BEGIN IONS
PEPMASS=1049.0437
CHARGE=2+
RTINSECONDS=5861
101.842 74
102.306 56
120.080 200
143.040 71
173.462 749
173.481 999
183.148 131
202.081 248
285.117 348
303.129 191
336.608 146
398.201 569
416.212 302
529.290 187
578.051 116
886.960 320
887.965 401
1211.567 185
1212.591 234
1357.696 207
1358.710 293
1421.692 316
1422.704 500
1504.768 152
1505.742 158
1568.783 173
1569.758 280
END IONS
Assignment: NSTIIFPLPIDMM[Oxidation]QSFVK (toss-up); else NSTIIFPLPIDM[Oxidation]MQSFVK (toss-up)
The fragments leave the site open.
Organism: Labeo rohita
Fragment matches for the first candidate:
b4-H2O+: 398.201
y12+ isotope: 1422.704
b3-H2O+: 285.117
y12+: 1421.692
b4+: 416.212
b2+: 202.081
imm. F: 120.080
b3+: 303.129
b5+: 529.290
y10+: 1211.567
y13+: 1568.783
y13-CH4SO+: 1504.768

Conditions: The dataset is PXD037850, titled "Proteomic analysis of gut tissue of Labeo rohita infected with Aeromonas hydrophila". The sample was taken from Labeo rohita. The sample was digested using trypsin. Fragment spectra were generated by HCD and measured on Orbitrap Fusion.